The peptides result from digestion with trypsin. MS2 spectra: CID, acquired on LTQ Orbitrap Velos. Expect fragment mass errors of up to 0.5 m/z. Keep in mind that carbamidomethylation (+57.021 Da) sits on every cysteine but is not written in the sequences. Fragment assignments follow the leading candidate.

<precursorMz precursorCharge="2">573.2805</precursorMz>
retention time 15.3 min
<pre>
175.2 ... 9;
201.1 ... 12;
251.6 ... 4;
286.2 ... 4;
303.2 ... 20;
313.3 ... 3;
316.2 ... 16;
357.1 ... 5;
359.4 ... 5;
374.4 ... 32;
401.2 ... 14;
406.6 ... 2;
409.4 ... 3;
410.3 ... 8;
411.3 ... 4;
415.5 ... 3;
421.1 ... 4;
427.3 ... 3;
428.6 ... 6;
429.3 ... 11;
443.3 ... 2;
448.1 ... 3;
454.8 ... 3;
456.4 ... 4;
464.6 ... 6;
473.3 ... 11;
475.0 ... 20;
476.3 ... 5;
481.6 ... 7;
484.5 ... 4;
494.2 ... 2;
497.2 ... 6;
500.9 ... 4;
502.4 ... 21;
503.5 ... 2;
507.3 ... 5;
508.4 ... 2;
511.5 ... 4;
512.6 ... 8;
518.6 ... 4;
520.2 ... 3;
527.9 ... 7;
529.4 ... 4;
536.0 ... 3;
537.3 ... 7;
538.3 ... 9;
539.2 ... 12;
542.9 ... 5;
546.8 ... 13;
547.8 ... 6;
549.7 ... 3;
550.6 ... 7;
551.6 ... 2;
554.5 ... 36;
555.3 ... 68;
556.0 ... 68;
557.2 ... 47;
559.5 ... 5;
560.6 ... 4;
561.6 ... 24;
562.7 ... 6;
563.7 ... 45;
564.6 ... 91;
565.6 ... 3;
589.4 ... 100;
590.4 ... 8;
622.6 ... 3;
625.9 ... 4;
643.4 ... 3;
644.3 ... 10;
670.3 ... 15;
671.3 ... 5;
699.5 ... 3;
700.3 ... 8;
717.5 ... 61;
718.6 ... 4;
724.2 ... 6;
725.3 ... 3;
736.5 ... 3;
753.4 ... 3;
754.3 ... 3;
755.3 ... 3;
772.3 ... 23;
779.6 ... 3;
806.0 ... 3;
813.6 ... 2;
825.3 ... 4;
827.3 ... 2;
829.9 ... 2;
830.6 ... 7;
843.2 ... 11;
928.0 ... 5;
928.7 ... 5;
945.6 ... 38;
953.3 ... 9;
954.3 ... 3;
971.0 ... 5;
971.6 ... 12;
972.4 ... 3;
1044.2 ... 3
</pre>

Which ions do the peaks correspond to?
precursor-H2O 2+ 564.6 | y8 945.6 | y3 374.4 | b7 772.3 | y4 502.4 | y2 303.2 | b3 316.2 | b9 971.6 | b2 201.1 | b8 843.2 | y8 2+ 473.3 | b6 644.3 | y1 175.2 | b9-H2O 953.3 | y7 830.6 | y2-NH3 286.2 | b7-H2O 754.3 | b9-H2O 13C 954.3 | b4-H2O 427.3 | y4 13C 503.5

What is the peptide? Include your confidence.
AEDEAKQAQR 99%

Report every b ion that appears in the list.
b2, b3, b6, b7, b8 and b9.

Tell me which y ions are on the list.
y1, y2, y3, y4, y7 and y8.